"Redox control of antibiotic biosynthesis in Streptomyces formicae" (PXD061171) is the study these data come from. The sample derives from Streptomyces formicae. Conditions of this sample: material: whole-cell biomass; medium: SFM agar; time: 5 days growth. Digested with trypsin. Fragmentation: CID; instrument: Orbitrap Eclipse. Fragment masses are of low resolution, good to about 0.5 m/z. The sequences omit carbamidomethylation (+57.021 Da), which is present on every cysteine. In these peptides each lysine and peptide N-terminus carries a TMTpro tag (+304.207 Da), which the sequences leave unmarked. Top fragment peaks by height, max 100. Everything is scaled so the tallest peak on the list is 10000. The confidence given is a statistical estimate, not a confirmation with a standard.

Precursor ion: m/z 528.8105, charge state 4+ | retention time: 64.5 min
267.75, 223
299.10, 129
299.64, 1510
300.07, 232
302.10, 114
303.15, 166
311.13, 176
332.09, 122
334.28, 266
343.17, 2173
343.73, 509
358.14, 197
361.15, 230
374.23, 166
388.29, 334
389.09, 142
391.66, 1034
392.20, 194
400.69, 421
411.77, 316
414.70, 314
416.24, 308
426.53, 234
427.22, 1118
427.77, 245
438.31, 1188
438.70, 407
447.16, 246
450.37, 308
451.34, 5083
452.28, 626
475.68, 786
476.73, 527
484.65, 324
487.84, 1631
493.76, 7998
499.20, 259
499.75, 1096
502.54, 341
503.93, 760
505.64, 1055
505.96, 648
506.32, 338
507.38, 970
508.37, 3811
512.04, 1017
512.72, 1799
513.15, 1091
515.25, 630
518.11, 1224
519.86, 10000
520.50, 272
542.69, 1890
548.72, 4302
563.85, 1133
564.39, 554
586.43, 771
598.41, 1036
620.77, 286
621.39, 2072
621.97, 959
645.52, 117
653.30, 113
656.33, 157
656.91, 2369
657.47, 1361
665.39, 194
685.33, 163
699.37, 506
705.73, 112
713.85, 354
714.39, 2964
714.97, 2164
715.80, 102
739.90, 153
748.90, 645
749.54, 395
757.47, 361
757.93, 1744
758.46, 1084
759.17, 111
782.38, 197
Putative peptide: KLYIDADSM(+15.99)K
Assignment confidence: 99%
Matched intensity: 35%
Backbone bonds with an ion: 7 of 9
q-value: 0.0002
Protein: Cholesterol esterase (KY5_5546, A0A291QGF0)
Location: 121-130
Neutral mass: 2111.213 Da
Identified fragments:
  299.64 y2++
  343.17 y3++
  451.34 y1
  452.28 y1 iso1
  493.76 y6++
  507.38 b3++
  563.85 b4++
  598.41 y2
  621.39 b5++
  656.91 b6++
  714.39 b7++
  757.93 b8++